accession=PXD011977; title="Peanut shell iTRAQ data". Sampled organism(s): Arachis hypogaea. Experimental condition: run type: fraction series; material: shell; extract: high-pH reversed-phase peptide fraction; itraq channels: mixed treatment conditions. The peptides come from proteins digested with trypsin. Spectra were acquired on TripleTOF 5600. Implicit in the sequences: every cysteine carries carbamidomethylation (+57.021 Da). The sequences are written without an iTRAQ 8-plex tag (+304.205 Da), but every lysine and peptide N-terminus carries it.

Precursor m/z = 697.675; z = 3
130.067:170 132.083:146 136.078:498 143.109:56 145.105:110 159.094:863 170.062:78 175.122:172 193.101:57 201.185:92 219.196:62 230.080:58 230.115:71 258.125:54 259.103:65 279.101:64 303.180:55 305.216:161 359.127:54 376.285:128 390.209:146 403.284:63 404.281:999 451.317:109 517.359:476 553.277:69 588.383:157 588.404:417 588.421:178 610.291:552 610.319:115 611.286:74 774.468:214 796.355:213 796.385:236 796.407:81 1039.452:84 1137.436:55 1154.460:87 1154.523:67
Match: VIAWYDNEWGYSQR
Est. probability: 99%
PTMs: only the fixed ones; Calculated monoisotopic mass: 2090.0164 Da; Intensity explained: 67%; Bond coverage: 11 of 13; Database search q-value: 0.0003; Protein match: Glyceraldehyde-3-phosphate dehydrogenase (F8UX79); Organism: Arachis hypogaea; Residues the ladder does not order: Y5-D6, N7-E8
Annotation:
130.067 170 none
132.083 146 none
136.078 498 immonium Y
143.109 56 none
145.105 110 none
159.094 863 immonium W
170.062 78 none
175.122 172 y1
193.101 57 none
201.185 92 none
219.196 62 none
230.080 58 none
230.115 71 none
258.125 54 AW internal
259.103 65 none
279.101 64 none
303.180 55 y2
305.216 161 none
359.127 54 none
376.285 128 a1
390.209 146 y3
403.284 63 none
404.281 999 b1
451.317 109 none
517.359 476 b2
553.277 69 y4
588.383 157 none
588.404 417 b3
588.421 178 none
610.291 552 y5
610.319 115 none
611.286 74 none
774.468 214 b4
796.355 213 none
796.385 236 y6
796.407 81 none
1039.452 84 y8
1137.436 55 none
1154.460 87 none
1154.523 67 none